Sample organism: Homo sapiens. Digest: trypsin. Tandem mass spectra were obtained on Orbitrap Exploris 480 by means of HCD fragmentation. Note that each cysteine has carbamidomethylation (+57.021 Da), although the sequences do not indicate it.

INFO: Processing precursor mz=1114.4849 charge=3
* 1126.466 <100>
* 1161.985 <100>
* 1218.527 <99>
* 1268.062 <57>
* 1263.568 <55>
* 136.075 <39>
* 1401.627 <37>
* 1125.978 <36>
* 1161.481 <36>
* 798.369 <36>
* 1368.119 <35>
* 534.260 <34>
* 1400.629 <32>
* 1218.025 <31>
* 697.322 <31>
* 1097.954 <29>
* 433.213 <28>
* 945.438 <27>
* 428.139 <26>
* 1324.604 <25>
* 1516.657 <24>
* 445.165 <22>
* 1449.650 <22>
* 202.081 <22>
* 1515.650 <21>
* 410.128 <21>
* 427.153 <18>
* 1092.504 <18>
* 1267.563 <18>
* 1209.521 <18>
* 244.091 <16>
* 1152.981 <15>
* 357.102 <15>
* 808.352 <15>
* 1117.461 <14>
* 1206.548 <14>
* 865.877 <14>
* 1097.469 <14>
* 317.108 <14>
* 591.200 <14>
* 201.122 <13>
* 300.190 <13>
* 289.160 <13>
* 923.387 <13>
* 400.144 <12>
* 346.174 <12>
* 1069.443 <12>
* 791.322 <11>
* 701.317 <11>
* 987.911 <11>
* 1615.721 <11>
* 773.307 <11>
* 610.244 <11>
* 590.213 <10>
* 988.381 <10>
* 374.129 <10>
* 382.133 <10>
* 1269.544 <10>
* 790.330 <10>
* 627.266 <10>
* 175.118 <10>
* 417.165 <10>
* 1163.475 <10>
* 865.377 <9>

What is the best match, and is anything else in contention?
SNDGAYSLVLAGGYEDDVDHGNFFTYTGSGGR
Est. probability: 0.99
Runners-up: none in contention

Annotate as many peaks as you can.
imm. Y 136.075
y1 175.118
SL internal 201.122
b2 202.081
DGA internal 244.091
y3 289.160
SLV internal 300.190
b3 317.108
b4-17 357.102
b4 374.129
b5-18 427.153
b5-17 428.139
y5 433.213
b5 445.165
y6 534.260
b6-18 590.213
b6-17 591.200
y7 697.322
b8-18 790.330
b8-17 791.322
y8 798.369
y16(2+) 865.377
y16(2+) isotope 865.877
y9 945.438
y10 1092.504
y22(2+) 1161.481
y11 1206.548
y23-17(2+) 1209.521
y23(2+) 1218.025
y12 1263.568
y24(2+) 1267.563
y13 1400.629
y13 isotope 1401.627
y14 1515.650
y14 isotope 1516.657

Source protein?
E3 ubiquitin-protein ligase UHRF1 (UHRF1, Q96T88), residues 453 to 484.

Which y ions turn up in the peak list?
y1, y3, y5, y6, y7, y8, y9, y10, y11, y12, y13, y14, y16, y22, y23 and y24.

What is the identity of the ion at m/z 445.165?
mz=445.165; ion=b5; description=the first 5 residues (SNDGA), charge 1+